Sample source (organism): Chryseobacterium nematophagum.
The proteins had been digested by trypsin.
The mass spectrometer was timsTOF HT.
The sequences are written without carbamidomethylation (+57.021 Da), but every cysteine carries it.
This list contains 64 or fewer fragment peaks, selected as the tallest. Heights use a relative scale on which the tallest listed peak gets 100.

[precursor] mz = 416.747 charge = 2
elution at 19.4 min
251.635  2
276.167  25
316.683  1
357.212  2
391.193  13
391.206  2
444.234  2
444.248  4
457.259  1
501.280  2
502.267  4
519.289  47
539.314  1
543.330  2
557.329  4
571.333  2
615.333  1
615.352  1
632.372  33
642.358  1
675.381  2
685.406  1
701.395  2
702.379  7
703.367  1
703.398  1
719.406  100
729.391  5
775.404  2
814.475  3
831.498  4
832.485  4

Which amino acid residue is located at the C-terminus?
It is arginine (R).

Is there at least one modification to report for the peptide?
No, nothing to report.

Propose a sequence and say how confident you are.
ISLKDTR - very strong, 99%

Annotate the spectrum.
719.406 [y6]; 519.289 [y4]; 632.372 [y5]; 276.167 [y2]; 391.193 [y3]; 702.379 [y6-NH3]; 832.485 [prec]; 502.267 [y4-NH3]; 444.248 [internal-SLKD]; 557.329 [b5]; 251.635 [y4-NH3(2+)]; 501.280 [y4-H2O]; 701.395 [y6-H2O]; 357.212 [internal-LKD]; 615.352 [y5-NH3]; 539.314 [b5-H2O]

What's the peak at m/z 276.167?
The identity of the m/z 276.167 peak is y2: the last 2 residues (TR), charge 1+.

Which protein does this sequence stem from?
Phosphoenolpyruvate carboxykinase (ATP) (pckA, A0A3M7TBK3), residues 443 to 449.

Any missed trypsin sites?
The missed-cleavage count is 1, with no cut after K4.

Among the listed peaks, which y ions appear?
y2, y3, y4, y5 and y6.